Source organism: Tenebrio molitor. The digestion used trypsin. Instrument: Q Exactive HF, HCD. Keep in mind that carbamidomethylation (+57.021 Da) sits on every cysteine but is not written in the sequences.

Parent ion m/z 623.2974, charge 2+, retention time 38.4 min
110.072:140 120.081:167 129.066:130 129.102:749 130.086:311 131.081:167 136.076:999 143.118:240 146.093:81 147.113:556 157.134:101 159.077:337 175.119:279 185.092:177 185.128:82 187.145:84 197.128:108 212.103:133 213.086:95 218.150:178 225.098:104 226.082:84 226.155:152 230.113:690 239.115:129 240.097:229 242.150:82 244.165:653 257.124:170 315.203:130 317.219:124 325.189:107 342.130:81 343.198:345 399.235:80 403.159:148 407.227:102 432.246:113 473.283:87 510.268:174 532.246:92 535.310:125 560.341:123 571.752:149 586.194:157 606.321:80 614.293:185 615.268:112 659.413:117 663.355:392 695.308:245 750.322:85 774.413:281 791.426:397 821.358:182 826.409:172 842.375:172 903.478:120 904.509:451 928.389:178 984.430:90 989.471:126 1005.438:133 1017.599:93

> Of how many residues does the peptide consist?
It has 10 residues.

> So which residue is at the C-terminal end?
K, lysine.

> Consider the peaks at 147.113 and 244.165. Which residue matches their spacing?
Measured gap 97.052 versus residue mass 97.053: a match to proline (P).

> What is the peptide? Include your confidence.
{"QQYYGQAYPK": 0.99}

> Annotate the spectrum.
- imm. Y, 136.076
- y1-H2O, 129.102
- y2, 244.165
- y1, 147.113
- y1-NH3, 130.086
- b2-NH3, 240.097
- precursor-H2O 2+, 614.293
- b7-H2O, 821.358
- y7, 826.409
- b2, 257.124
- y2-H2O, 226.155
- b3-NH3, 403.159
- b2-H2O, 239.115
- y8, 989.471
- y3, 407.227
- b6-H2O, 750.322
- y5, 606.321
Probable co-eluting peptide: QNYFYQNDR/2 at m/z 624.28, with y1 175.119, y4 532.246, y5 695.308, y6 842.375, y7 1005.438